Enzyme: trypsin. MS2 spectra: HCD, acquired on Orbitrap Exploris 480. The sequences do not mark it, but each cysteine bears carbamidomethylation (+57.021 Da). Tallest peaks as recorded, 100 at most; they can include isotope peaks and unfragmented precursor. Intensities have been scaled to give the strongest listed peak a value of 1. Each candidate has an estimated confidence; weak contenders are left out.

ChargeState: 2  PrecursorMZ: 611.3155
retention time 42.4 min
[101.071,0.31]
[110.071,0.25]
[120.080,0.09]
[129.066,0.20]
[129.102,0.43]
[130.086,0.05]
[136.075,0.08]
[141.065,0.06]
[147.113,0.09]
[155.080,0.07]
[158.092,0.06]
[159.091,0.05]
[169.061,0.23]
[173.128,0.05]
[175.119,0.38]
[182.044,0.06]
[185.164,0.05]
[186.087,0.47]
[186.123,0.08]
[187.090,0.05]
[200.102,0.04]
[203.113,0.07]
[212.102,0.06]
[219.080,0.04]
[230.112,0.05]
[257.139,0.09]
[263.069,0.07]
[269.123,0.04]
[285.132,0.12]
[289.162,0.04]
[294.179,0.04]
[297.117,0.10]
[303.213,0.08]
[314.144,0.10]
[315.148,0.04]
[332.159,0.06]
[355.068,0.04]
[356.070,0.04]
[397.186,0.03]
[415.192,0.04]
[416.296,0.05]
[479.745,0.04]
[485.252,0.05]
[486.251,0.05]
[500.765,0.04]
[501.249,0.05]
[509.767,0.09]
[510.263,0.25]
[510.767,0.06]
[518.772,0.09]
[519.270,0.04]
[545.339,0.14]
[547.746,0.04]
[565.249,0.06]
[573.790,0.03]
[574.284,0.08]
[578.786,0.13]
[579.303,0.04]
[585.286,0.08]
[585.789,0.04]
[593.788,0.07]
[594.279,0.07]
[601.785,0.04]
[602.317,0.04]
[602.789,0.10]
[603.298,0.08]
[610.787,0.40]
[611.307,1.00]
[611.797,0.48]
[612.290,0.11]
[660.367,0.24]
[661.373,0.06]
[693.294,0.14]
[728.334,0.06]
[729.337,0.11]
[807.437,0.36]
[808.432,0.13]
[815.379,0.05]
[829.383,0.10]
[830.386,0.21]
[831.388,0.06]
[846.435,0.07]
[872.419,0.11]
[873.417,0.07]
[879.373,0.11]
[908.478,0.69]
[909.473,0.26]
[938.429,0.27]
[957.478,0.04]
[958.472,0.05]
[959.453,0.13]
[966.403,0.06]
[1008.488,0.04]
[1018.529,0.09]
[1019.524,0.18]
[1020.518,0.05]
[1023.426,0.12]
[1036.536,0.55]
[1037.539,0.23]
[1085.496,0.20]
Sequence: GQQTFDEIKR, probability 0.99
Modified residues: none; Precursor mass error: +1.2 ppm; Matched intensity: 43%; Bond coverage: 8 of 9; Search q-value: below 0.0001; Precursor neutral mass: 1220.616 Da; Residues the ladder does not order: G1-Q2
Explained peaks:
m/z 175.119: y1
m/z 303.213: y2
m/z 416.296: y3
m/z 545.339: y4
m/z 660.367: y5
m/z 807.437: y6
m/z 908.478: y7
m/z 1036.536: y8
m/z 518.772: y8++
m/z 186.087: b2
m/z 314.144: b3
m/z 415.192: b4
m/z 1018.529: y8-H2O
m/z 1019.524: y8-NH3
m/z 509.767: y8-H2O++
m/z 510.263: y8-NH3++
m/z 573.790: y9-H2O++
m/z 574.284: y9-NH3++
m/z 169.061: b2-NH3
m/z 297.117: b3-NH3
m/z 397.186: b4-H2O
m/z 158.092: a2
m/z 212.102: int QT-H2O
m/z 230.112: int QT
m/z 486.251: int DEIK
m/z 101.071: imm(Q)
m/z 120.080: imm(F)
m/z 187.090: b2 M+1
m/z 315.148: b3 M+1
m/z 510.767: y8-NH3++ M+1
m/z 519.270: y8++ M+1
m/z 661.373: y5 M+1
m/z 909.473: y7 M+1
m/z 1037.539: y8 M+1
Probably mixed in: GAAGSWQM[Oxidation]ENR, 2+, precursor 611.77. Ions: b2 129.066, b3 200.102, y2 289.162, y5 693.294, y6 879.373, y7 966.403, y8 1023.426